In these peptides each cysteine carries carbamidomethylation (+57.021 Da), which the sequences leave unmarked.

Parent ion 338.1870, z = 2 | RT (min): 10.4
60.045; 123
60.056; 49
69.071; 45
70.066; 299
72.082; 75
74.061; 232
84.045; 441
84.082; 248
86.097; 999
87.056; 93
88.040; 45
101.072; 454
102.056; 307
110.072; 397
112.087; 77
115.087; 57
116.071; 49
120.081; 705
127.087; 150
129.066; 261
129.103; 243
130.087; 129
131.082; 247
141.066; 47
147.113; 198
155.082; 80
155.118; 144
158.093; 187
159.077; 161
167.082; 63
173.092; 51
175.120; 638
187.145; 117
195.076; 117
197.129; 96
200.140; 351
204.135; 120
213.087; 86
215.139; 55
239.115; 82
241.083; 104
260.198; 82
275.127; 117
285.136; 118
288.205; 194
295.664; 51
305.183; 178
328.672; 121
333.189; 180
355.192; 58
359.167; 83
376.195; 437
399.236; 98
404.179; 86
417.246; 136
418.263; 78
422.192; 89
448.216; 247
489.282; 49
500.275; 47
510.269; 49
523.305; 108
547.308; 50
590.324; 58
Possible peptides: {"GAEITGK": "98%"}
Mods: none
Molecular formula: C28H50N8O11
Monoisotopic mass: 674.3599 Da
Intensity explained: 35%
Bond coverage: 5 of 6
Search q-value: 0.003
Protein: Spartin (SPART, Q8N0X7)
Protein positions: 441-447
Order not fixed by the main ion series: G1-A2
What each peak is: y_1 (147.113), y_2 (204.135), y_3 (305.183), y_4 (418.263), y_5 (547.308), b_2 (129.066), y_1-H2O (129.103), y_1-NH3 (130.087), a_2 (101.072), Imm-T (74.061), Imm-E-H2O (84.045), Imm-K-NH3 (84.082), Imm-L/I (86.097), Imm-E (102.056)
Apparently also in the isolation window: FHHTIGGSR (3+), giving y_1 (175.120), b_2 (285.136), y_4 (376.195), b_3 (422.192), y_5 (489.282), y_6 (590.324)

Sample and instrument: The sample material stems from Homo sapiens. Experimental condition: time: 1 h; method: label-free. Proteins were cut into peptides with trypsin. How were the ions fragmented? By HCD.